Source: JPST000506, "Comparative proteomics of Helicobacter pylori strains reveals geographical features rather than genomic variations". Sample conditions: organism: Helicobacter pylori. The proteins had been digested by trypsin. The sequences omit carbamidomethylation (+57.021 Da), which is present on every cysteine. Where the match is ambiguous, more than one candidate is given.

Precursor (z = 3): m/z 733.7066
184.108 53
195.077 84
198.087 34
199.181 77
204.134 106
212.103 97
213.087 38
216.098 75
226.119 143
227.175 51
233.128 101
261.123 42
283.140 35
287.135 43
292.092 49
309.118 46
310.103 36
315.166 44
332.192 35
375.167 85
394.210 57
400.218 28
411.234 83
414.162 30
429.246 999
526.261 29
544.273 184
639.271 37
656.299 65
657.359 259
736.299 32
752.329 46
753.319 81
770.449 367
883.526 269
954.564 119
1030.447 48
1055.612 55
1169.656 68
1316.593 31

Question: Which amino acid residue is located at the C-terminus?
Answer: K, that is, lysine.

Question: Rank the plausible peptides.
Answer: NPDSNKNPYNTAIIIDPQGK
Match probability: 99%

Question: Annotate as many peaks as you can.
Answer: 204.134 y2, 332.192 y3, 429.246 y4, 544.273 y5, 657.359 y6, 770.449 y7, 883.526 y8, 954.564 y9, 1055.612 y10, 1169.656 y11, 212.103 b2, 414.162 b4, 656.299 b6, 1316.593 b12, 315.166 y3-NH3, 411.234 y4-H2O, 526.261 y5-H2O, 195.077 b2-NH3, 309.118 b3-H2O, 310.103 b3-NH3, 639.271 b6-NH3, 752.329 b7-H2O, 753.319 b7-NH3, 184.108 a2, 198.087 NT-H2O internal, 199.181 II-CO internal, 213.087 PD internal, 216.098 NT internal, 226.119 PQ internal, 227.175 II internal, 233.128 PY-CO internal, 261.123 PY internal, 283.140 PQG internal, 287.135 NTA internal, 375.167 NPY internal, 400.218 NTAI internal

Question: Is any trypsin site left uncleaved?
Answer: 1 skipped, after K6.

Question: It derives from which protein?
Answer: Formamidase (amiF, A0A024C0R1, Helicobacter pylori), residues 107 to 126.

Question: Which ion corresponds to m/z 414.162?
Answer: Identity of m/z 414.162: b4 - the first 4 residues (NPDS), charge 1+.